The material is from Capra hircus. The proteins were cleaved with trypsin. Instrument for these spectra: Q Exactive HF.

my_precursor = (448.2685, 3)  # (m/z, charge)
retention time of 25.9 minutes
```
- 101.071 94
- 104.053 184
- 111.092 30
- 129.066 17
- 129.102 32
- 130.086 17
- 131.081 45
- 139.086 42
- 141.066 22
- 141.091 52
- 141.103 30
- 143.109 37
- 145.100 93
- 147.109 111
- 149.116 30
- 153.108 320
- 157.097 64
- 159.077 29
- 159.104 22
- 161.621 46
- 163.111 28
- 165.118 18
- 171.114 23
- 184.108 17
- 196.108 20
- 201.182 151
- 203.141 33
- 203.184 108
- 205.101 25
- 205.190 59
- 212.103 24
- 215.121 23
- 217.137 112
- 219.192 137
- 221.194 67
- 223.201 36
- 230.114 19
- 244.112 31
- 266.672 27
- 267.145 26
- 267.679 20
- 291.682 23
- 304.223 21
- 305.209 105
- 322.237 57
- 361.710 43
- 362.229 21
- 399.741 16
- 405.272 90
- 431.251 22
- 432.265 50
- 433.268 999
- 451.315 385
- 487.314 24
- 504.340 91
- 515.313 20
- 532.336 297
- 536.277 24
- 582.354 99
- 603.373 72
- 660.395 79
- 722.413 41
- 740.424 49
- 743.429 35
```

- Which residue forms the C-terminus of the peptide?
  K, that is, lysine.

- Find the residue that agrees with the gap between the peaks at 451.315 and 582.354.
  It works out to 131.039, which fits methionine (M) (residue mass 131.040).

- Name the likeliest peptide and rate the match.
  [iTRAQ8plex]-QVAGTMK[iTRAQ8plex]
Confidence in the match: 99%

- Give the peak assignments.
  {"433.268": "b1", "451.315": "y1", "532.336": "b2", "104.053": "imm M", "305.209": "intact tag", "582.354": "y2", "101.071": "imm Q", "504.340": "a2", "405.272": "a1", "660.395": "b4", "603.373": "b3", "740.424": "y4", "131.081": "int. GT-CO", "361.710": "y4-H2O^2", "722.413": "y4-H2O", "743.429": "b5-H2O", "159.077": "int. GT", "212.103": "int. AGT-H2O", "291.682": "y2^2", "141.066": "int. GT-H2O", "515.313": "b2-NH3", "230.114": "int. AGT", "129.066": "int. AG"}

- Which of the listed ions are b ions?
  b1, b2, b3 and b4.

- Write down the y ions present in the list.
  y1, y2 and y4.